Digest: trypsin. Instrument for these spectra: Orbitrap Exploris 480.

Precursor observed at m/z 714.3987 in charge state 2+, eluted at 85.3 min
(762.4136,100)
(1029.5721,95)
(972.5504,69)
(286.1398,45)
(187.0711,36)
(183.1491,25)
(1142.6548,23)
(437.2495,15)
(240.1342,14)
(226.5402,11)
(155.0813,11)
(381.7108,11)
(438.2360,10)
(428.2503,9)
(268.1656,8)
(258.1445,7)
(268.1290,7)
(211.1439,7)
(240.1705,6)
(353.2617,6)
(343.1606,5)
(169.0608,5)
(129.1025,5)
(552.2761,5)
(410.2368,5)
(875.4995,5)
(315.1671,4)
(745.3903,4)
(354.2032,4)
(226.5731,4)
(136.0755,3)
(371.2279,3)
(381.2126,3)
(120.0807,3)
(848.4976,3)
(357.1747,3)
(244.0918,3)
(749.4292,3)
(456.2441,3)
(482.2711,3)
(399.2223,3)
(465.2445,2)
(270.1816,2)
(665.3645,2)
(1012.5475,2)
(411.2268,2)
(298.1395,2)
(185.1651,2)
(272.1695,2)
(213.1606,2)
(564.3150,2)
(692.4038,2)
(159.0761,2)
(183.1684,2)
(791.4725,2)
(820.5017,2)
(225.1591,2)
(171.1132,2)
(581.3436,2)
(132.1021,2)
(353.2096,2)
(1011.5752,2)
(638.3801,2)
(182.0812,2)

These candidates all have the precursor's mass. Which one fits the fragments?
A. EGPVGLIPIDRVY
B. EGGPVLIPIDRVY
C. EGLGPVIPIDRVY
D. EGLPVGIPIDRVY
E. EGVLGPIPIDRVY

E = EGVLGPIPIDRVY. Matched b and y ions per candidate: 8 for A, 9 for B, 9 for C, 8 for D and 14 for E.

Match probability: 99%
Interpreted peaks: 136.0755 (immonium Y), 155.0813 (int. GP), 159.0761 (a2), 169.0608 (b2-H2O), 171.1132 (int. LG), 182.0812 (y1), 183.1491 (int. PI-CO), 185.1651 (int. VL-CO), 187.0711 (b2), 211.1439 (int. PI), 213.1606 (int. VL), 258.1445 (a3), 268.1290 (b3-H2O), 268.1656 (int. LGP), 270.1816 (int. GVL), 286.1398 (b3), 371.2279 (a4), 381.2126 (b4-H2O), 381.7108 (y6(2+)), 399.2223 (b4), 428.2503 (a5), 437.2495 (y3), 438.2360 (b5-H2O), 456.2441 (b5), 482.2711 (int. PIDR), 552.2761 (y4), 581.3436 (int. PIDRV), 665.3645 (y5), 692.4038 (int. PIPIDR), 745.3903 (y6-NH3), 762.4136 (y6), 875.4995 (y7), 972.5504 (y8), 1012.5475 (y9-NH3), 1029.5721 (y9), 1142.6548 (y10)